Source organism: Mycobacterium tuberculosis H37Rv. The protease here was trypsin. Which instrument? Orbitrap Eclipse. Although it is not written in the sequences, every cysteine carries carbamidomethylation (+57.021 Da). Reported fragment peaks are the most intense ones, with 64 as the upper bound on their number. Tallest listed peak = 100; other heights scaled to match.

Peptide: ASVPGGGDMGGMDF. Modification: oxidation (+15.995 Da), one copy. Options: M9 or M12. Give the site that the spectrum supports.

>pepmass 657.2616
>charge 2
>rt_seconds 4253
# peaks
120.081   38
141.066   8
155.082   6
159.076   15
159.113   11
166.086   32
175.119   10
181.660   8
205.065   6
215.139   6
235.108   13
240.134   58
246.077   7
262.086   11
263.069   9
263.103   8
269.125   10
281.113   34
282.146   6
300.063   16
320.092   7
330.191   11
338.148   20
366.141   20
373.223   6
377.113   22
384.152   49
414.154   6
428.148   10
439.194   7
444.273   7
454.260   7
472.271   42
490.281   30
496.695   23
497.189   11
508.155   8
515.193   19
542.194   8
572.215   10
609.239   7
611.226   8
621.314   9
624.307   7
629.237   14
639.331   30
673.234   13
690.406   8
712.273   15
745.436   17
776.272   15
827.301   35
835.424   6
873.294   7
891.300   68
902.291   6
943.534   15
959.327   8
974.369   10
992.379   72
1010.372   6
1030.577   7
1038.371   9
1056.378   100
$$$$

M12 is the modified position, so the peptide reads ASVPGGGDMGGM[Oxidation]DF. Agreement with y3 at 428.148 and y5 at 542.194 is found for M12 but not for M9.

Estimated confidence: high
Matched peaks:
mz,ion
120.081,F immonium
141.066,b2-18
159.076,b2
166.086,y1
240.134,b3-18
262.086,int(GGM[Oxidation])
263.103,y2-18
269.125,int(PGGG)
281.113,y2
320.092,int(GM[Oxidation]D)
377.113,int(GGM[Oxidation]D)
384.152,int(PGGGD)
428.148,y3
515.193,int(PGGGDM)
542.194,y5
609.239,y6-64
673.234,y6
902.291,y9
959.327,y10
992.379,y11-64
1038.371,y11-18
1056.378,y11